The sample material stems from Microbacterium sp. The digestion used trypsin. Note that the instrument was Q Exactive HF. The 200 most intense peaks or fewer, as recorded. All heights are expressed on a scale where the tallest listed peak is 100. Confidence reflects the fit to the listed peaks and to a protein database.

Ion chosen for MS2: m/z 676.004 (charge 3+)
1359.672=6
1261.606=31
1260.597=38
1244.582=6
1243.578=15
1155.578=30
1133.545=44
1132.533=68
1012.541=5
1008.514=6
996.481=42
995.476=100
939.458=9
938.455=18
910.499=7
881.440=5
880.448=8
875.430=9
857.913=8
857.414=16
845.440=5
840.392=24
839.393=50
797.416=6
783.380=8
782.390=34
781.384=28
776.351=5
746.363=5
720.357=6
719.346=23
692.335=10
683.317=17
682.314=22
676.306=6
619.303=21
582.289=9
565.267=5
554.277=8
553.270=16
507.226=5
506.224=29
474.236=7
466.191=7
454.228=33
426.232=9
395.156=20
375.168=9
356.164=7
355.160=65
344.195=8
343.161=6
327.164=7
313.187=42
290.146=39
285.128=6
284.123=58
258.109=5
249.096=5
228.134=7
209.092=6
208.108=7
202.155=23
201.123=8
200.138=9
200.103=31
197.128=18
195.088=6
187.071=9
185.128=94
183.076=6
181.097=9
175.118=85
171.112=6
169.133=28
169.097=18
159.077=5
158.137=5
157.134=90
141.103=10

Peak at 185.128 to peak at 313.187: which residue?
With a residue mass of 128.059, glutamine (Q) matches the gap of 128.059.

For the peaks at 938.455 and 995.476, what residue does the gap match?
A gap of 57.021 fits glycine (G), residue mass 57.021.

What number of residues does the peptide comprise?
19 residues.

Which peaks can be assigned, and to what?
y1 +R (175.118), y2 +D (290.146), y4 +SE (506.224), y5 +L (619.303), y7 +GY (839.393), y8 +V (938.455), y9 +G (995.476), y10 +H (1132.533), y11 +Q (1260.597), y12 +V (1359.672), y16²⁺ (857.414), b2 +IA (185.128), b3 +Q (313.187), y11-NH3 (1243.578), a2 (157.134), int. PA-CO (141.103), int. AD-CO (159.077), int. PA (169.097), int. AV (171.112), int. AD (187.071), int. HG (195.088), int. AQ (200.103), int. LS (201.123), int. ADA (258.109), int. PAD (284.123), int. PADA (355.160), int. PADAV (454.228), int. PADAVQ (582.289), a2 13C (158.137), int. PAD 13C (285.128), int. PADA 13C (356.164), y4 13C (507.226), y7 13C (840.392), y16²⁺ 13C (857.913), y8 13C (939.458), y9 13C (996.481), y10 13C (1133.545), y11-NH3 13C (1244.582), y11 13C (1261.606)

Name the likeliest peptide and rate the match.
IAQPADAVQHGVGYLSEDR (0.99)
Likely also present: NLM[Oxidation]VSAVNDGQVVEGGYTR [z=3] - b2 (228.134), b3 (375.168), b4 (474.236), y5 (553.270), y6 (682.314), y7 (781.384), y8 (880.448), y9 (1008.514)